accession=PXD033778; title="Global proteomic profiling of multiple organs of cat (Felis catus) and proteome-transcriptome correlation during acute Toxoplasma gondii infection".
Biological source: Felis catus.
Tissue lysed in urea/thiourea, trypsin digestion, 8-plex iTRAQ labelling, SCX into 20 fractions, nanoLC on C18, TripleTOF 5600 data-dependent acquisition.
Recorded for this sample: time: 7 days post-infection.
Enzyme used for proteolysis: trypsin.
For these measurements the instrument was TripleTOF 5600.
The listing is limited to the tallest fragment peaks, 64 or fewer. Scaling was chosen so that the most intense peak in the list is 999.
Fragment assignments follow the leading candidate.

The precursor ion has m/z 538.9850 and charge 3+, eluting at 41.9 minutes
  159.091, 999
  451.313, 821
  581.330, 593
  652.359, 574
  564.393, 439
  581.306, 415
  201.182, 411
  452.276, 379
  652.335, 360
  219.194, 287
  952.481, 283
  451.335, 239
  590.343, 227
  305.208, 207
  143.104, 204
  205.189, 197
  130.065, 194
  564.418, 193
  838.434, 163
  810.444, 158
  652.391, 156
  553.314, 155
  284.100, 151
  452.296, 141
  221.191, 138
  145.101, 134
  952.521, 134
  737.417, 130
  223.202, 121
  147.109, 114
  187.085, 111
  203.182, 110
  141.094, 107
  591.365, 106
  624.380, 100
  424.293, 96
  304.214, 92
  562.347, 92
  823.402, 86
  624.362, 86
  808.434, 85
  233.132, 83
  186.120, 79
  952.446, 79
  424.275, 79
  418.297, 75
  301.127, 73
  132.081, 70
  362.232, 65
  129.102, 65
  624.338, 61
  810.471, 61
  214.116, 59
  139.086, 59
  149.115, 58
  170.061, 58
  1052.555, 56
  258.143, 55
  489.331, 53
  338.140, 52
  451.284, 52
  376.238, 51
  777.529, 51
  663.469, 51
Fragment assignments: {"159.09": "immonium W", "214.12": "NV internal", "301.13": "WN internal", "424.29": "a1", "451.31": "y1", "452.28": "b1", "564.39": "y2", "581.33": "b2", "624.36": "a3", "652.36": "b3", "663.47": "y3", "777.53": "y4", "810.44": "a4", "838.43": "b4", "952.48": "b5"}
Call: (+304.21)-FEAWNVIK(+304.21)
Certainty: 99%
Formula: C63[13C]14H119N17[15N]2O18
Monoisotopic mass: 1613.9391 Da
Mass error: -3.7 ppm
Bonds covered: 7 of 7
Measured neutral mass: 1613.933 Da